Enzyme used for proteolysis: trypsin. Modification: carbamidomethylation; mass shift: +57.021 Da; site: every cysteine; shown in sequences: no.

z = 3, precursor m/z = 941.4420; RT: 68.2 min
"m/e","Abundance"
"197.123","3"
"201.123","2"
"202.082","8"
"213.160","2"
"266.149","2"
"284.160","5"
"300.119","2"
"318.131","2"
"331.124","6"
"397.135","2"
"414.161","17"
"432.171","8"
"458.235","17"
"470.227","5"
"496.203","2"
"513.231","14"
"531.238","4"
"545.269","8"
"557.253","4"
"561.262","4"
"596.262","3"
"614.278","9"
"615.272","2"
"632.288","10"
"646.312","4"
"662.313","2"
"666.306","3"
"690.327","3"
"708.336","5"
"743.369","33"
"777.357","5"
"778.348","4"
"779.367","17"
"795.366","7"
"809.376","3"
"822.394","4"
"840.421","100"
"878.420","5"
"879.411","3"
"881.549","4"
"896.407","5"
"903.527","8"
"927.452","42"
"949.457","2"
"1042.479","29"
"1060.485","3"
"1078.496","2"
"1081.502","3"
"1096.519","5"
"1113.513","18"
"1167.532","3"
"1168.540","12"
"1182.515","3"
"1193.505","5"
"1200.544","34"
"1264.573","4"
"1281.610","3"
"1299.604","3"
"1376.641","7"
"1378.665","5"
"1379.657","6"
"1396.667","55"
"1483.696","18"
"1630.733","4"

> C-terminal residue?
R, that is, arginine.

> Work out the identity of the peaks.
458.235  y4
545.269  y5
646.312  y6
743.369  y7
840.421  y8
927.452  y9
1042.479  y10
1113.513  y11
557.253  y11++
1200.544  y12
1299.604  y13
1396.667  y14
1483.696  y15
202.082  b2
331.124  b3
432.171  b4
531.238  b5
632.288  b6
1078.496  b10
1281.610  y13-H2O
1378.665  y14-H2O
1379.657  y14-NH3
690.327  y14-NH3++
414.161  b4-H2O
513.231  b5-H2O
614.278  b6-H2O
1060.485  b10-H2O
201.123  internal TV
266.149  internal SPV-H2O
284.160  internal SPV
300.119  internal DSP
318.131  internal SET
470.227  internal PVSAD
561.262  internal PTFTN
708.336  internal PTFTNF

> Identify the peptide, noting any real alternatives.
NSETVTPTFTNFSPVSADSPPTSPADR (99%)

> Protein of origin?
Uncharacterized protein (SMACR_03796, A0A8S9A4V9), residues 49 to 75.

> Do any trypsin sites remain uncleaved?
No, none.

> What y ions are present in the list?
y4, y5, y6, y7, y8, y9, y10, y11, y12, y13, y14 and y15.